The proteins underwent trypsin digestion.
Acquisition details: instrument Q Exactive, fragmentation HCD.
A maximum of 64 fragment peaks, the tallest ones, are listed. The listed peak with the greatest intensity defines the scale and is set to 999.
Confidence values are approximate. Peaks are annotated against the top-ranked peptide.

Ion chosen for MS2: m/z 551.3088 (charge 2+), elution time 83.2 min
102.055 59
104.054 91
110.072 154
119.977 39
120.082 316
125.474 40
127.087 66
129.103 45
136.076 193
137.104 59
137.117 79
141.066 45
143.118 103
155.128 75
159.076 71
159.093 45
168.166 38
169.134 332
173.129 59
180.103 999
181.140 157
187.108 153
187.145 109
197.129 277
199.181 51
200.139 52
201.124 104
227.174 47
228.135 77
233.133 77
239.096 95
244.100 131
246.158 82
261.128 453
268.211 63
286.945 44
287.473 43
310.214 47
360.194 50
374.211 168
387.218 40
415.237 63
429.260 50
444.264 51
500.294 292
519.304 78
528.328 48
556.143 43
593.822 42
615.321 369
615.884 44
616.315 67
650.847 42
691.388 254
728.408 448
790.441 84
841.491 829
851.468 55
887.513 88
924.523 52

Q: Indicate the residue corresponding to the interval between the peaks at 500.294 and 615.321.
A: Peak-to-peak difference 115.027; matches aspartate (D), residue mass 115.027.

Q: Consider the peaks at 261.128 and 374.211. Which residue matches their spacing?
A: The difference is 113.083, which corresponds to leucine or isoleucine (L/I), residue mass 113.084.

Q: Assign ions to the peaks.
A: {"841.491": "y7", "261.128": "b2", "728.408": "y6", "615.321": "y5", "120.082": "imm. F", "500.294": "y4", "197.129": "b2-CH4SO", "374.211": "b3", "181.140": "y1", "104.054": "imm. M", "233.133": "a2", "924.523": "y8-CH4SO", "429.260": "y3", "310.214": "b3-CH4SO"}

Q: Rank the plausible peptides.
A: LM(ox)LLDATFR(+6)
Estimated confidence: 99%
Alternatives: -

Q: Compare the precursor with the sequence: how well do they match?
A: The m/z calculates to 551.3070, so the error is +3.2 ppm.

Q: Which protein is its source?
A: Neutral cholesterol ester hydrolase 1 (NCEH1, Q6PIU2), residues 33 to 41.

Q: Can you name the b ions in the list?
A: b2 and b3.

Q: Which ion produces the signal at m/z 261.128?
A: For m/z 261.128, the assignment is b2: the first 2 residues (LM), charge 1+.